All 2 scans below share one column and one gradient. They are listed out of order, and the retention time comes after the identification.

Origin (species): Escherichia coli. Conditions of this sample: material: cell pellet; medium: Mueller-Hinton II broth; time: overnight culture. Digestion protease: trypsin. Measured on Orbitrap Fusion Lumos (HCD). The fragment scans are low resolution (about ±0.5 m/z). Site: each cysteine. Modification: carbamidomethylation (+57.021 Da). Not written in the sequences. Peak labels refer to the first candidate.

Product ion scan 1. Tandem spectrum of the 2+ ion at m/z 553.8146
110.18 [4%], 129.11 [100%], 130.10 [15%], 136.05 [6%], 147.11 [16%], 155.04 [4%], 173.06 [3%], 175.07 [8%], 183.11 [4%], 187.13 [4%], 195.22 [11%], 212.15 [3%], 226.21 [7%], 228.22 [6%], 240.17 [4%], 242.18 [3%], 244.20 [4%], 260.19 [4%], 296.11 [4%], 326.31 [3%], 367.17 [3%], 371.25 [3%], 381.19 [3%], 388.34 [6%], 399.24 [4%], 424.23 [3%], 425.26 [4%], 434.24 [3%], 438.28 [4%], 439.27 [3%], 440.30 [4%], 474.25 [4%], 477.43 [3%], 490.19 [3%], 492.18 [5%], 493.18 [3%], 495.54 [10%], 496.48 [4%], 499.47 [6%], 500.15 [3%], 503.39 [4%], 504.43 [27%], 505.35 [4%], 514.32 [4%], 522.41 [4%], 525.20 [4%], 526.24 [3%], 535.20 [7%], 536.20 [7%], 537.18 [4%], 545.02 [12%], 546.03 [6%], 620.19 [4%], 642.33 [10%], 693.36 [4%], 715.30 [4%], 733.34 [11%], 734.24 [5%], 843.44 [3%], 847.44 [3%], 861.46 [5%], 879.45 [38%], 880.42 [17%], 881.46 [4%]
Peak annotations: 147.11: y1 +K; 260.19: y2 +I; 388.34: y3 +K; 503.39: y4 +D; 693.36: y5 +W(kyn); 879.45: y7 +GE; 504.43: y8++ +K; 228.22: b2 +VK; 847.44: b7; 129.11: y1-H2O; 242.18: y2-H2O; 371.25: y3-NH3; 861.46: y7-H2O; 495.54: y8-H2O++; 545.02: parent-H2O++; 880.42: y7 M+1
Rank 1: VKGEW(kyn)DKIK (confidence 90%)
tR = 7.9 min

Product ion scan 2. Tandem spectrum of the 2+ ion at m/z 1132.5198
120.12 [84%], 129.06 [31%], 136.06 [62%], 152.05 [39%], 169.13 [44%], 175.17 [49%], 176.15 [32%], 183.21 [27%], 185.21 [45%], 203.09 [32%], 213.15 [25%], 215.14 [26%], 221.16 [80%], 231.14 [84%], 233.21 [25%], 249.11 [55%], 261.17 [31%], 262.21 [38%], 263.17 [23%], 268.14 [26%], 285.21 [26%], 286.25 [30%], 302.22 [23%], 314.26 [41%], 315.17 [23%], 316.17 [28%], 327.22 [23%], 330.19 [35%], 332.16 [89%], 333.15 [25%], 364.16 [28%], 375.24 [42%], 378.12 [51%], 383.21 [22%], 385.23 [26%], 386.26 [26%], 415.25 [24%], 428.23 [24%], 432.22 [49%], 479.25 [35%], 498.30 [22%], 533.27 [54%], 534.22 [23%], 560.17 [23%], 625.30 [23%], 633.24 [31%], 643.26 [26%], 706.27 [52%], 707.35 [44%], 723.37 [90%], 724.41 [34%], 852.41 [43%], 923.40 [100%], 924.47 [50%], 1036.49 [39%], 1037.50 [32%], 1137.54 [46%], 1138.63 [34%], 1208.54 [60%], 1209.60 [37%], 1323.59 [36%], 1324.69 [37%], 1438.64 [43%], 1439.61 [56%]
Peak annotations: 175.17: y1 +R; 262.21: y2 +S; 375.24: y3 +L; 432.22: y4 +G; 533.27: y5 +T; 723.37: y6 +W(kyn); 852.41: y7 +E; 923.40: y8 +A; 1036.49: y9 +I; 1137.54: y10 +T; 1208.54: y11 +A; 1323.59: y12 +D; 1438.64: y13 +D; 249.11: b2 +FT; 415.25: y4-NH3; 231.14: b2-H2O; 332.16: b3-H2O; 479.25: b4-H2O; 221.16: a2; 534.22: y5 M+1; 724.41: y6 M+1; 924.47: y8 M+1; 1037.50: y9 M+1; 1138.63: y10 M+1; 1209.60: y11 M+1; 1324.69: y12 M+1
Rank 1: FTTFDDVDDATIAEW(kyn)TGLSR (confidence 90%)
tR = 74.8 min